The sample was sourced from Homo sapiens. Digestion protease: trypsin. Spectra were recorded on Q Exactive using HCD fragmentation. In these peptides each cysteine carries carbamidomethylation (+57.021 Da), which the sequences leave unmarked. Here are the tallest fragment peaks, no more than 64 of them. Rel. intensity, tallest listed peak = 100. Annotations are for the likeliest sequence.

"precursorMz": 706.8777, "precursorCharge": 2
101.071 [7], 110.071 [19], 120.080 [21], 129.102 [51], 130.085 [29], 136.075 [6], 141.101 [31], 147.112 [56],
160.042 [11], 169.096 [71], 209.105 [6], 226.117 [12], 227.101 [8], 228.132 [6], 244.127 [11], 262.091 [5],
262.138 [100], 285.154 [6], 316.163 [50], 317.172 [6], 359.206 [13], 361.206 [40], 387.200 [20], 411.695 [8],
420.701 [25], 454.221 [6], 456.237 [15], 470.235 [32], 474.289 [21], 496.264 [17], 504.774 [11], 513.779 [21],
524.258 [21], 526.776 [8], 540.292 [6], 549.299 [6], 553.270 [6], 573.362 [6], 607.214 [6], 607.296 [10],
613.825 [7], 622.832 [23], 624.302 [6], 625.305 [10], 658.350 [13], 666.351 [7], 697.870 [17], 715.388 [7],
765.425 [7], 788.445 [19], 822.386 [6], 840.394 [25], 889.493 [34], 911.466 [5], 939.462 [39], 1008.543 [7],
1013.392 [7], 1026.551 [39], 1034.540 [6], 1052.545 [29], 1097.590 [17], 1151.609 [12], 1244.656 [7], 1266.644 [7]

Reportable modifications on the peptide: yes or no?
Nope.

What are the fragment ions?
147.112 -> y1 +K; 262.138 -> y2 +D; 361.206 -> y3 +V; 474.289 -> y4 +L; 573.362 -> y5 +V; 788.445 -> y7 +SQ; 889.493 -> y8 +T; 1026.551 -> y9 +H; 513.779 -> y9++; 1097.590 -> y10 +A; 549.299 -> y10++; 1244.656 -> y11 +F; 622.832 -> y11++; 658.350 -> y12++ +A; 169.096 -> b2 +PA; 316.163 -> b3 +F; 387.200 -> b4 +A; 524.258 -> b5 +H; 625.305 -> b6 +T; 840.394 -> b8 +SQ; 420.701 -> b8++; 939.462 -> b9 +V; 470.235 -> b9++; 1052.545 -> b10 +L; 526.776 -> b10++; 1151.609 -> b11 +V; 1266.644 -> b12 +D; 129.102 -> y1-H2O; 130.085 -> y1-NH3; 244.127 -> y2-H2O; 1008.543 -> y9-H2O; 504.774 -> y9-H2O++; 540.292 -> y10-H2O++; 613.825 -> y11-H2O++; 607.296 -> b6-H2O; 822.386 -> b8-H2O; 411.695 -> b8-H2O++; 1034.540 -> b10-H2O; 141.101 -> a2; 359.206 -> a4; 496.264 -> a5; 911.466 -> a9; 697.870 -> parent-H2O++; 228.132 -> QV internal; 101.071 -> immonium Q; 110.071 -> immonium H; 120.080 -> immonium F

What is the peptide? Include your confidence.
PAFAHTSQVLVDK (confidence 0.99)

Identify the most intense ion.
m/z 262.138 corresponds to y2, i.e. the last 2 residues (DK), charge 1+.

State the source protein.
Multifunctional protein CAD (CAD, P27708), residues 580 to 592.

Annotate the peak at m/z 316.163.
The peak at m/z 316.163 belongs to b3, i.e. the first 3 residues (PAF), charge 1+.